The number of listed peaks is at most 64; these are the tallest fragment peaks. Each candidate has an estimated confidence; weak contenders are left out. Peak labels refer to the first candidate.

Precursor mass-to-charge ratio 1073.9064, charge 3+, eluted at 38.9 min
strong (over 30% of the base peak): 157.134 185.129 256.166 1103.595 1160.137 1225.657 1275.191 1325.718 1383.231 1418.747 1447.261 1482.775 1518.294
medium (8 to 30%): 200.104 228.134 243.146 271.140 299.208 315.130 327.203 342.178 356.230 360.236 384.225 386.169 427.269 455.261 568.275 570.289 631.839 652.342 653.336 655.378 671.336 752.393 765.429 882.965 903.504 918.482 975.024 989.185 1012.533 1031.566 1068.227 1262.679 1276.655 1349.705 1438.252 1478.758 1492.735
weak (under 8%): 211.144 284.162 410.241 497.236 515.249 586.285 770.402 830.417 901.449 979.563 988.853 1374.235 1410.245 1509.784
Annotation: 360.236 y3 +GRK, 652.342 y5 +YE, 765.429 y6 +I, 979.563 y8 +TI, 1262.679 y11 +PGE, 631.839 y11^2, 1349.705 y12 +S, 1478.758 y13 +E, 882.965 y16^2 +GTK, 918.482 y17^2 +A, 975.024 y18^2 +L, 1031.566 y19^2 +L, 1103.595 y21^2 +GS, 1160.137 y22^2 +L, 1225.657 y23^2 +M, 1275.191 y24^2 +V, 1325.718 y25^2 +T, 1383.231 y26^2 +D, 1418.747 y27^2 +A, 1447.261 y28^2 +G, 1482.775 y29^2 +A, 988.853 y29^3, 1518.294 y30^2 +A, 1012.533 y30^3, 185.129 b2 +AI, 256.166 b3 +A, 327.203 b4 +A, 384.225 b5 +G, 455.261 b6 +A, 570.289 b7 +D, 671.336 b8 +T, 770.402 b9 +V, 901.449 b10 +M, 1374.235 y26-H2O^2, 1410.245 y27-NH3^2, 1438.252 y28-H2O^2, 1509.784 y30-NH3^2, 653.336 b8-H2O, 752.393 b9-H2O, 157.134 a2, 299.208 a4, 356.230 a5, 427.269 a6, 1068.227 parent-NH3^3, 200.104 int. AAG, 271.140 int. AAGA, 315.130 int. AGAD, 989.185 y29^3 13C
Possible sequences:
1. AIAAGADTVMLGSLLAGTKESPGETIIYEGRK, 99%
Calculated mass: 3218.6857 Da
Organism: Cellulophaga lytica
Precursor neutral mass: 3218.697 Da
Residues the ladder does not order: A1-I2, G12-S13, G17-K19, P22-E24, T25-I26, Y28-E29, G30-K32

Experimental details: The study's record names Cellulophaga lytica and Pseudosulfitobacter pseudonitzschiae. Sample details: material: cells from agar colonies; medium: RMAR agar (1.2% agar). The enzyme used for digestion was trypsin. Which instrument and fragmentation? Orbitrap Exploris 480 and HCD.